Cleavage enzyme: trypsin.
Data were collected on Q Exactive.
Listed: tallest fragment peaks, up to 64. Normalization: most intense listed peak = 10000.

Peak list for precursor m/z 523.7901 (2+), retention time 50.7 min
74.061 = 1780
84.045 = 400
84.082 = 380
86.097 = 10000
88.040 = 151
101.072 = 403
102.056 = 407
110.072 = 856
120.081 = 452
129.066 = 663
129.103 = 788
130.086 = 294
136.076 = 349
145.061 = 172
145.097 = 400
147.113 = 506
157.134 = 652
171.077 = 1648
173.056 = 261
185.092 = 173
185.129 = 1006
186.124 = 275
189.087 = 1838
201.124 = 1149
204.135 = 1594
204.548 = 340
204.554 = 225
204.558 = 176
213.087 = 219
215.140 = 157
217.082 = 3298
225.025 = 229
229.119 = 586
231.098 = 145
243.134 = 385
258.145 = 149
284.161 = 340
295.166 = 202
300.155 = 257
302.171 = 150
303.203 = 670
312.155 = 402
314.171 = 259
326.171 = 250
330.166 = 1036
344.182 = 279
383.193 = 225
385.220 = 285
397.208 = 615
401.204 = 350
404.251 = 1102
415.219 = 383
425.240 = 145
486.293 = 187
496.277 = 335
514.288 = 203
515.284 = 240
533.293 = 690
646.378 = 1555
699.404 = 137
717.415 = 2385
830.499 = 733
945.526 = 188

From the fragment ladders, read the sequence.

Taking the precursor at m/z 523.7901 with its charge of 2+, we get a neutral mass of 1045.566 Da.

Reading the y ions from the C-terminus, with water plus a proton (19.018) as the start:
y1 147.113: +128.095 = K
y2 204.135: +57.022 = G
y3 303.203: +99.068 = V
y4 404.251: +101.048 = T
y5 533.293: +129.042 = E
y6 646.378: +113.085 = L/I
y7 717.415: +71.037 = A
y8 830.499: +113.084 = L/I
y9 945.526: +115.027 = D
Subtracting the last y ion from MH+: 101.05 = T

For the b series, read from the N-terminus and start from a proton (1.007):
b2 217.082: +216.075 = a gap that fits D + T, or E + S (order open)
b3 330.166: +113.084 = L/I
b4 401.204: +71.038 = A
b5 514.288: +113.084 = L/I

Answer: the peptide is TDIALETVGK, with calculated mass 1045.566 Da. The masses do not tell L from I, so that choice is not read from the ladders.

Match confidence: firm, 99%
Fragment matches: y1 = 147.113; y2 = 204.135; y3 = 303.203; y4 = 404.251; y5 = 533.293; y6 = 646.378; y7 = 717.415; y8 = 830.499; y9 = 945.526; b2 = 217.082; b3 = 330.166; b4 = 401.204; b5 = 514.288; y1-H2O = 129.103; y1-NH3 = 130.086; y2-H2O = 186.124; y5-H2O^2 = 258.145; y7-H2O = 699.404; b3-H2O = 312.155; b4-H2O = 383.193; b5-H2O = 496.277; a1 = 74.061; a2 = 189.087; a3 = 302.171; a5 = 486.293; int. IA-CO = 157.134; int. IA = 185.129; int. TV = 201.124; int. ET-H2O = 213.087; int. LE-CO = 215.140; int. DI = 229.119; int. ET = 231.098; int. LE = 243.134; int. DIA = 300.155; int. ALE = 314.171; int. LET-H2O = 326.171; int. LET = 344.182; int. ALET = 415.219; Imm-E-H2O = 84.045; Imm-K-NH3 = 84.082; Imm-L/I = 86.097; Imm-D = 88.040; Imm-E = 102.056